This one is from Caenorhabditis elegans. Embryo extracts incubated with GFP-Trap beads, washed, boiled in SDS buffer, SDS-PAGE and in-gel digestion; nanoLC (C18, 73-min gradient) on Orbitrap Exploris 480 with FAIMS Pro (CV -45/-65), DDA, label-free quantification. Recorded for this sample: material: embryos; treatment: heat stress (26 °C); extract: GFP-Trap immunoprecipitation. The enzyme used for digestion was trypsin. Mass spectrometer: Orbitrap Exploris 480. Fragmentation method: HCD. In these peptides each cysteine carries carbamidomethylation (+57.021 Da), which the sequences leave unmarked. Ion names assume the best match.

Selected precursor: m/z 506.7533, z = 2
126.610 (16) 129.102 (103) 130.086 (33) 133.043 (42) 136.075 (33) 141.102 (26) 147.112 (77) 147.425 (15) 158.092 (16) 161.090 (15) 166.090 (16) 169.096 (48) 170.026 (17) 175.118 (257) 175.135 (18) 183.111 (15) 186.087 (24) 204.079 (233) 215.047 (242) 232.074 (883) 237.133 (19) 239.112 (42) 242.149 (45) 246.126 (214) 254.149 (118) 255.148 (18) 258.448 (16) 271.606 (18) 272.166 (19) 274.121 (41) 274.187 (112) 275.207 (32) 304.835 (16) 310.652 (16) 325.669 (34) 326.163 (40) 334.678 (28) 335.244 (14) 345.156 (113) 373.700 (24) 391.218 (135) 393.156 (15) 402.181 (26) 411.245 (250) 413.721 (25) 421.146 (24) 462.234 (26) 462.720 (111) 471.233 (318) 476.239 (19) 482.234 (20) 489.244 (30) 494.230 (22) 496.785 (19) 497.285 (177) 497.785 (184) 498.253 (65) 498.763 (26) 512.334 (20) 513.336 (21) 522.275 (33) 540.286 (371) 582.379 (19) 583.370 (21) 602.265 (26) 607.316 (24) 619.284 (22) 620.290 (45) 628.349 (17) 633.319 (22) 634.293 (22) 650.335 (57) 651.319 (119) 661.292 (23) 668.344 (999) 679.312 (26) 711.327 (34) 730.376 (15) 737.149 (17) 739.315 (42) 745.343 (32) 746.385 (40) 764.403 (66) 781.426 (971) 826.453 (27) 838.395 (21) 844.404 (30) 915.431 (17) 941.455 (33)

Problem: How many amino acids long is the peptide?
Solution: 8 amino acid residues.

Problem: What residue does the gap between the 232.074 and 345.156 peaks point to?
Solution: Taking the difference yields 113.082, in agreement with leucine or isoleucine (L/I), residue mass 113.084.

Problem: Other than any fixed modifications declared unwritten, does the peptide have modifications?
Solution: Nope.

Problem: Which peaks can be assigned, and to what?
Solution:
y1	175.118
y2	274.187
y3	411.245
y4	540.286
y5	668.344
y5²⁺	334.678
y6	781.426
y6²⁺	391.218
y7	941.455
y7²⁺	471.233
b2	232.074
b3	345.156
b5	602.265
b6	739.315
y1-NH3	158.092
y4-H2O	522.275
y5-H2O	650.335
y5-NH3	651.319
y5-H2O²⁺	325.669
y5-NH3²⁺	326.163
y6-NH3	764.403
y7-NH3²⁺	462.720
a2	204.079
HV internal	237.133
IQ internal	242.149
CI-CO internal	246.126
CI internal	274.121
CIQ internal	402.181
QEHV internal	494.230
immonium C(cam)	133.043

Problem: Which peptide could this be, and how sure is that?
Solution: ACIQEHVR, almost certain, 99%

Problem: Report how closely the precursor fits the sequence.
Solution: m/z calculated: 506.7533. Resulting error: 0.0 ppm.

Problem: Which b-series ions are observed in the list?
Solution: b2, b3, b5 and b6.